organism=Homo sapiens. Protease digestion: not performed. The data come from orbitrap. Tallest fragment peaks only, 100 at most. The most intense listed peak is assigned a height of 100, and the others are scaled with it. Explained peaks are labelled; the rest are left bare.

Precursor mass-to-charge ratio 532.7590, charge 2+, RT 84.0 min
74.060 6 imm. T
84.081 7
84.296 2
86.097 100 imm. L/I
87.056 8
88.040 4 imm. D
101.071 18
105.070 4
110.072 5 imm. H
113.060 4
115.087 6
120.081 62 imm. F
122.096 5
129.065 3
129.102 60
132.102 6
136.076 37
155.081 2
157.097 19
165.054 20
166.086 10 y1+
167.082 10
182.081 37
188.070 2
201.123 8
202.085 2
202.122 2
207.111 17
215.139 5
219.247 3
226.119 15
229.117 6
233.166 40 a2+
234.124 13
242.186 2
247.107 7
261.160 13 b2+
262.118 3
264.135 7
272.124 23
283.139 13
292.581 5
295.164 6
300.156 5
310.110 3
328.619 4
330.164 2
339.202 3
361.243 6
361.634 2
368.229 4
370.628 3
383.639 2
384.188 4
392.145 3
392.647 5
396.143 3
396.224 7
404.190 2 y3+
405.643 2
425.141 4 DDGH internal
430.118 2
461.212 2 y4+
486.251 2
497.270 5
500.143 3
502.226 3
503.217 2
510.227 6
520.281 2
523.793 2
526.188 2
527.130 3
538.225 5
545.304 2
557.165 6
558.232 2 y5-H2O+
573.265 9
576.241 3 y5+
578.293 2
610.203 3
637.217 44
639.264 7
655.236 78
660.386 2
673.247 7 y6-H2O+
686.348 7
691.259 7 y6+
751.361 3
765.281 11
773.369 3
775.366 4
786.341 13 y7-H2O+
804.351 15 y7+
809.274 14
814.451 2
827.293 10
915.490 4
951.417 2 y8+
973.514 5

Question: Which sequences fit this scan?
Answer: LFLDDGHTF [99%]

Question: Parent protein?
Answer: Neutral alpha-glucosidase AB (GANAB, Q14697), residues 844 to 852.

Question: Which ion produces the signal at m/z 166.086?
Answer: The signal at m/z 166.086 is annotated y1+: the last residue (F), charge 1+.

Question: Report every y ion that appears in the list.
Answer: y1, y3, y4, y5, y6, y7 and y8.